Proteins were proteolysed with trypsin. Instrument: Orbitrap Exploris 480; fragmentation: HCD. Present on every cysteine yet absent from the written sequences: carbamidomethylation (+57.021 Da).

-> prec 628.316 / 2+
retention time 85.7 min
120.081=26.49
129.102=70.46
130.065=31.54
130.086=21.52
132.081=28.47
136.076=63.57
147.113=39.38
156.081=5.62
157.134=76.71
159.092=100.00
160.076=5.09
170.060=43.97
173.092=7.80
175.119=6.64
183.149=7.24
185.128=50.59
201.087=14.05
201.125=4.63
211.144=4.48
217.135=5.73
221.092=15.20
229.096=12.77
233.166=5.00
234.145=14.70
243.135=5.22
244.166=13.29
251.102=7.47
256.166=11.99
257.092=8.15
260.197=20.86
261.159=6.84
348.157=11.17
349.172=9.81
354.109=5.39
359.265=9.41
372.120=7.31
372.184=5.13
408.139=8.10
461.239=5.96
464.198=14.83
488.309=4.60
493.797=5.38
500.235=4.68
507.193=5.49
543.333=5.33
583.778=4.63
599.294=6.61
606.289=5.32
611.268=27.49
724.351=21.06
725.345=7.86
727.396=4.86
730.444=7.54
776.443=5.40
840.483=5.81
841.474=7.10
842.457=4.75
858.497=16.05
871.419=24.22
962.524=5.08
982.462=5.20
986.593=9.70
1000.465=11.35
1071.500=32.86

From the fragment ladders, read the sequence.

The precursor, m/z 628.316 with charge state 2+, has neutral mass 1254.617 Da.

y ladder (C-terminus first), start = water + proton (19.018):
y1 147.113: +128.095 = K
y2 234.145: +87.032 = S
y3 349.172: +115.027 = D
y4 464.198: +115.026 = D
y5 611.268: +147.070 = F
y6 724.351: +113.083 = L/I
y7 871.419: +147.068 = F
y8 1000.465: +129.046 = E
y9 1071.500: +71.035 = A
Remainder from the last y ion to MH+: 184.12 = a mass that would fit A + L/I

b series from the N-terminal end, starting value H+ (1.007):
b2 185.128: +184.121 = a mass that would fit A + L/I
b3 256.166: +71.038 = A

Putting the steps together: <gap 184.121>AEFLFDDSK. This is not a full sequence. I and L are not distinguished.

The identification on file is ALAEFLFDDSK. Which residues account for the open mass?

184.121 = AL (calculated 184.121)
The peptide's calculated mass is 1254.613 Da.

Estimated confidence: secure
Fragment ions:
y1 147.11
y2 234.15
y3 349.17
y4 464.20
y5 611.27
y6 724.35
y7 871.42
y8 1000.47
y9 1071.50
b2 185.13
b3 256.17
y1-H2O 129.10
y1-NH3 130.09
a2 157.13
internal AEF 348.16
internal LAEF 461.24
immonium F 120.08
Probable co-eluting peptide: WSDYEDVKQELEVLK [z=3] - y2 260.20, y3 359.27, y4 488.31, y7 858.50, y8 986.59